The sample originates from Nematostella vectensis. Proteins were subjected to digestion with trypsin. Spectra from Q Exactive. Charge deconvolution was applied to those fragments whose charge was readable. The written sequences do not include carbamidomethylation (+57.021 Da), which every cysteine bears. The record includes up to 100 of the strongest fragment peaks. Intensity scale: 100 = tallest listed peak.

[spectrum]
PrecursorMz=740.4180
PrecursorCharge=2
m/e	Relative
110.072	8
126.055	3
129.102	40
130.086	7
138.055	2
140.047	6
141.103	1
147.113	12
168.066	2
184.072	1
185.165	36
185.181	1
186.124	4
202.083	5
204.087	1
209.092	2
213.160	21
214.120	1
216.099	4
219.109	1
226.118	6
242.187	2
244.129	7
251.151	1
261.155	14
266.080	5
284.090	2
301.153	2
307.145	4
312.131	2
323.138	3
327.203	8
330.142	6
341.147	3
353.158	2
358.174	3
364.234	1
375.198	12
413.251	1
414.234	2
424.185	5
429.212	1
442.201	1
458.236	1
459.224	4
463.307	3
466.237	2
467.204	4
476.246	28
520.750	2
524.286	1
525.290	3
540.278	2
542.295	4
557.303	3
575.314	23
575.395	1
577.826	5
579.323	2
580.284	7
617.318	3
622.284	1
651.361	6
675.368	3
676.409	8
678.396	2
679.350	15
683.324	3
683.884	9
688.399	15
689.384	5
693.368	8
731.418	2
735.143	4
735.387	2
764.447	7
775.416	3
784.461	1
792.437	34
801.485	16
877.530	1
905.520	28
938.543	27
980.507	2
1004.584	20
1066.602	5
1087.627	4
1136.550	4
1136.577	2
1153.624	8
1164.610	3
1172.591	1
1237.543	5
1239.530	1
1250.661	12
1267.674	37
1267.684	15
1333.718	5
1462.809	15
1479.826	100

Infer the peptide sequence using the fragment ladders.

At charge 2+, a precursor m/z of 740.4180 gives a neutral mass of 1478.821 Da.

y series, C-terminal residue first, counted from water plus a proton (19.018):
y1 147.113: +128.095 = K
y2 261.155: +114.042 = N
y3 375.198: +114.043 = N
y4 476.246: +101.048 = T
y5 575.314: +99.068 = V
y6 688.399: +113.085 = L/I
y7 801.485: +113.086 = L/I
y8 938.543: +137.058 = H
y9 1066.602: +128.059 = Q
y10 1153.624: +87.022 = S
y11 1267.674: +114.050 = N
Whole peptide (MH+) minus the last y ion: 212.15 = a gap that may be L/I + V (this step gives no order)

From a start of one proton (1.007), the b ions read from the N-terminal end:
b2 213.160: +212.153 = a gap that may be L/I + V (this step gives no order)
b3 327.203: +114.043 = N
b4 414.234: +87.031 = S
b5 542.295: +128.061 = Q
b6 679.350: +137.055 = H
b7 792.437: +113.087 = L/I
b8 905.520: +113.083 = L/I
b9 1004.584: +99.064 = V
b 1333.718: +329.134 = an open gap
Interval from the last b ion to the full peptide (MH+ less H2O): 128.10 = K

Combined: (212.153 Da)NSQHLLVTNNK. These steps give only the mass of each gap. L is written for L/I.

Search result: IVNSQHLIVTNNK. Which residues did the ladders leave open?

212.153 = IV (calculated 212.152)
Calculated mass 1478.821 Da; observed 1478.821 Da.

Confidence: firm, 99%
Explained peaks:
  147.113 y1
  261.155 y2
  375.198 y3
  476.246 y4
  575.314 y5
  688.399 y6
  801.485 y7
  938.543 y8
  1066.602 y9
  1153.624 y10
  1267.674 y11
  213.160 b2
  327.203 b3
  414.234 b4
  542.295 b5
  679.350 b6
  792.437 b7
  905.520 b8
  1004.584 b9
  1333.718 b12
  129.102 y1-H2O
  130.086 y1-NH3
  244.129 y2-NH3
  358.174 y3-NH3
  458.236 y4-H2O
  459.224 y4-NH3
  557.303 y5-H2O
  784.461 y7-NH3
  525.290 y9-NH3++
  1250.661 y11-NH3
  675.368 y12-NH3++
  524.286 b5-H2O
  775.416 b7-NH3
  1087.627 b10-H2O
  185.165 a2
  651.361 a6
  877.530 a8
  731.418 parent-H2O++
  1479.826 parent
  184.072 internal-NS-H2O
  186.124 internal-VN-CO
  202.083 internal-NS
  214.120 internal-VN
  216.099 internal-SQ
  251.151 internal-HL
  301.153 internal-VNS
  312.131 internal-NSQ-H2O
  330.142 internal-NSQ
  353.158 internal-SQH
  364.234 internal-HLI
  429.212 internal-VNSQ
  466.237 internal-SQHL
  110.072 imm(H)